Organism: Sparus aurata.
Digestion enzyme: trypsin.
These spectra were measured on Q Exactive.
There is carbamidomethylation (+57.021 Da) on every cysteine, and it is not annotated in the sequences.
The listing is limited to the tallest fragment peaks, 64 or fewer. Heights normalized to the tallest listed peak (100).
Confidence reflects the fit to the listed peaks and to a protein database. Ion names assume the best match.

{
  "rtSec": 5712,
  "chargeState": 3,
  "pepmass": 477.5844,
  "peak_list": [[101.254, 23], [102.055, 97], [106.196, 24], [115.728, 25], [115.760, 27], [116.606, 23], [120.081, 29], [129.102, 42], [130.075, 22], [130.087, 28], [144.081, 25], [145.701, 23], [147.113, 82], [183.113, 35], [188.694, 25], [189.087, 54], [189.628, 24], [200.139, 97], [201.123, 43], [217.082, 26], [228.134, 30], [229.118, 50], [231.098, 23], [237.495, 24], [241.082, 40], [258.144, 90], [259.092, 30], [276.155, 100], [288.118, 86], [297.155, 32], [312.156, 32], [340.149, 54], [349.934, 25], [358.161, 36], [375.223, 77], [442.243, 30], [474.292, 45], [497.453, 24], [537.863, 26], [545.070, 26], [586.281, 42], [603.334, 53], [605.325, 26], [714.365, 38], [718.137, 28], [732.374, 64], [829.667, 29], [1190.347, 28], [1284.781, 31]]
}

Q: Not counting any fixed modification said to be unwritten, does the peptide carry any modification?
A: Modifications to report: none.

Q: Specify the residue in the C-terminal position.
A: Lysine (K)

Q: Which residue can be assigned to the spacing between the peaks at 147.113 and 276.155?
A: Here the gap is 129.042, a match for glutamate (E) with its residue mass of 129.043.

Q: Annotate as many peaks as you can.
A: 147.113: y1+ +K | 276.155: y2+ +E | 375.223: y3+ +V | 474.292: y4+ +V | 603.334: y5+ +E | 732.374: y6+ +E | 228.134: b2+ +NL | 586.281: b6+ | 129.102: y1-H2O+ | 130.087: y1-NH3+ | 258.144: y2-H2O+ | 714.365: y6-H2O+ | 297.155: b3-H2O+ | 200.139: a2+ | 288.118: internal-SEA | 340.149: internal-EEV-H2O | 358.161: internal-EEV | 102.055: immonium E

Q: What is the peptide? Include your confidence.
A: NLSEAAIEEVVEK, probability 0.99